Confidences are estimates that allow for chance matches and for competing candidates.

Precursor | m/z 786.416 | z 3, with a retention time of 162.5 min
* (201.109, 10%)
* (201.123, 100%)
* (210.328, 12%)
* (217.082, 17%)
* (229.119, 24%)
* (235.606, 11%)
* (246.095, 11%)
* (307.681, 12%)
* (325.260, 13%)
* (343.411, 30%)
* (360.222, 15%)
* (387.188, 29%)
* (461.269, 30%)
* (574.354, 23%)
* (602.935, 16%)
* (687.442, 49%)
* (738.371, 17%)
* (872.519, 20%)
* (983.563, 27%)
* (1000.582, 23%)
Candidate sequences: {"DITGLFSFFDTLQNALLTNVK": "90%"}
Chemical formula: C109H169N25O33; Monoisotopic mass: 2356.2315 Da; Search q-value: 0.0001; Residues whose order the peaks leave open: D1-I2, T3-G4, L5-L12, N14-A15, N19-K21
Marked peaks:
y3	360.222
y4	461.269
y5	574.354
y6	687.442
y8	872.519
y9	1000.582
b2	229.119
b4	387.188
y9-NH3	983.563
a2	201.123
DT internal	217.082

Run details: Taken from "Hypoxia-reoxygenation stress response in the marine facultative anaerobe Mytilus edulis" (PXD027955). The sample derives from Mytilus edulis. Experimental condition: material: digestive gland mitochondria; extract: phosphoprotein enrichment; treatment: normoxic control. For digestion, trypsin was used. For these measurements the instrument was Q Exactive.